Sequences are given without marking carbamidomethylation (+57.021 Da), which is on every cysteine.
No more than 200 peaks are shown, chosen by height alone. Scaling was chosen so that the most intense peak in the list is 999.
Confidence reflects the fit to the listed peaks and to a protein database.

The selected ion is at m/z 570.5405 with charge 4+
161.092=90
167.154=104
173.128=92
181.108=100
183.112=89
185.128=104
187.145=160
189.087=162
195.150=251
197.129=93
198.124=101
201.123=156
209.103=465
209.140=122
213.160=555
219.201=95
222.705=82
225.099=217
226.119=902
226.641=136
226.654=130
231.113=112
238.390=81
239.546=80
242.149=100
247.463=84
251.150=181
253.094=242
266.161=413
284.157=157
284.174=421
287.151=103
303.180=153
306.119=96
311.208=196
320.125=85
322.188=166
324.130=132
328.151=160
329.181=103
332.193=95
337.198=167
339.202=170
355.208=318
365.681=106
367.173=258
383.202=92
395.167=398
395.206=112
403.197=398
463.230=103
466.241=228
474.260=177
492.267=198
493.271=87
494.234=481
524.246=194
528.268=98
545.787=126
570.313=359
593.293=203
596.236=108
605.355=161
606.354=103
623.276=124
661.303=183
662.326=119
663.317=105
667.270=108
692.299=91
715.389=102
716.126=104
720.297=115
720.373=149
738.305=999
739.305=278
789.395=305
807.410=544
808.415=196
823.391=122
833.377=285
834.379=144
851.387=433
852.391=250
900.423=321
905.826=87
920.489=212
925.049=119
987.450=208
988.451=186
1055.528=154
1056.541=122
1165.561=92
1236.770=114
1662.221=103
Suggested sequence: unidentified
Precursor neutral mass: 2278.133 Da

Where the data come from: Species: Rattus norvegicus. The peptides result from digestion with trypsin. Measured on Q Exactive HF-X.